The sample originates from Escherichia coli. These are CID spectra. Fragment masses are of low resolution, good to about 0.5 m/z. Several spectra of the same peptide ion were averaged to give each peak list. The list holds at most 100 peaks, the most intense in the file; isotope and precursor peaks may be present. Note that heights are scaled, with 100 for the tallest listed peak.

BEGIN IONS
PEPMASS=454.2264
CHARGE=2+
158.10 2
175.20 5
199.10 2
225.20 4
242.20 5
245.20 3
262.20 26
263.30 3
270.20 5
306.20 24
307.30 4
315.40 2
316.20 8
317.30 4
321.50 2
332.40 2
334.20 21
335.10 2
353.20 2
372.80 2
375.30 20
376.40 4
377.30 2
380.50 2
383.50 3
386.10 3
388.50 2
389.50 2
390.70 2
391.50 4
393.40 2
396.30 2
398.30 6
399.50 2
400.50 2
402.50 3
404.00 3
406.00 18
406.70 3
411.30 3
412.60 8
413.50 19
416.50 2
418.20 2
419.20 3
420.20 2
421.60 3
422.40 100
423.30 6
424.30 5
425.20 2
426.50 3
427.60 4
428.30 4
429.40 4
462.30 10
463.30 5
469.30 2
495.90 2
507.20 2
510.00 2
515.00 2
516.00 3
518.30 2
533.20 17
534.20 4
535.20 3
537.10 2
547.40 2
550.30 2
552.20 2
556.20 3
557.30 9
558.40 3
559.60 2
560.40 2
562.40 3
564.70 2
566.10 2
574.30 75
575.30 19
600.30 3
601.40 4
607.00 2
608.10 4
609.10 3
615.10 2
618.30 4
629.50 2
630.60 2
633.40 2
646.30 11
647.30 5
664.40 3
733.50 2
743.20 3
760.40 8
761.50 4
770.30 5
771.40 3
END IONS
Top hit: M(ox)WQAISR (very high)
Mods: oxidation on M1
Intensity explained: 44%
Bond coverage: 6 of 6
Species: Escherichia coli
Order taken from the database: none
Assigned peaks:
m/z 175.20: y1
m/z 245.20: y2-NH3
m/z 262.20: y2
m/z 306.20: a2
m/z 316.20: b2-H2O
m/z 334.20: b2
m/z 375.30: y3
m/z 376.40: y3 M+1
m/z 428.30: y4-H2O
m/z 462.30: b3
m/z 533.20: b4
m/z 534.20: b4 M+1
m/z 557.30: y5-NH3
m/z 558.40: y5-NH3 M+1
m/z 574.30: y5
m/z 575.30: y5 M+1
m/z 646.30: b5
m/z 647.30: b5 M+1
m/z 760.40: y6
m/z 761.50: y6 M+1